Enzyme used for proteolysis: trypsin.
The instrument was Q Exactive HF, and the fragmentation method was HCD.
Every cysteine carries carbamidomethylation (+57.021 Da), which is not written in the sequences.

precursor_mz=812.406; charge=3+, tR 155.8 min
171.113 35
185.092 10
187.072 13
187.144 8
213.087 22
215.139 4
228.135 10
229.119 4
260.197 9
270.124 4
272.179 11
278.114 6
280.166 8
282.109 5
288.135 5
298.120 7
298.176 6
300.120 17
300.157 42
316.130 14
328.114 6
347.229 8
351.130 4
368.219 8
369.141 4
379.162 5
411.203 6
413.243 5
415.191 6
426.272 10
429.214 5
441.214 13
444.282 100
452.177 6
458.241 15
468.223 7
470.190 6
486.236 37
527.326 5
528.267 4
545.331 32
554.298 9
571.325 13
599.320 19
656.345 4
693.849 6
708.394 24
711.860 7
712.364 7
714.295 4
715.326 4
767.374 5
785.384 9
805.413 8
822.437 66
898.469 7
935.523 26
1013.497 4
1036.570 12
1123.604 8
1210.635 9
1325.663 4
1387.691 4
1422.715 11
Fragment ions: [(260.197, "y2"), (347.229, "y3"), (444.282, "y4"), (545.331, "y5"), (708.394, "y6"), (822.437, "y7"), (935.523, "y8"), (1036.570, "y9"), (1123.604, "y10"), (1210.635, "y11"), (1325.663, "y12"), (1422.715, "y13"), (711.860, "y13^2"), (171.113, "b2"), (300.157, "b3"), (486.236, "b4"), (599.320, "b5"), (656.345, "b6"), (785.384, "b7"), (898.469, "b8"), (1013.497, "b9"), (426.272, "y4-H2O"), (805.413, "y7-NH3"), (468.223, "b4-H2O"), (767.374, "b7-H2O"), (458.241, "a4"), (571.325, "a5"), (185.092, "internal-PS"), (187.072, "internal-GE"), (187.144, "internal-TI-CO"), (213.087, "internal-N(+0.98)P"), (215.139, "internal-TI"), (228.135, "internal-IN"), (229.119, "internal-IN(+0.98)"), (278.114, "internal-NY"), (280.166, "internal-PSL-H2O"), (282.109, "internal-PN(+0.98)S-H2O"), (288.135, "internal-EW-CO"), (298.120, "internal-EW-H2O"), (298.176, "internal-PSL"), (300.120, "internal-PN(+0.98)S"), (316.130, "internal-EW"), (328.114, "internal-N(+0.98)PN(+0.98)"), (379.162, "internal-NYT"), (411.203, "internal-LEW-H2O"), (413.243, "internal-IGEI"), (429.214, "internal-LEW"), (712.364, "y13^2 isotope")]
Best hit: GLEWIGEIN(+0.98)PN(+0.98)SSTINYTPSLK
Certainty: highly likely
Bond coverage: 19 of 21
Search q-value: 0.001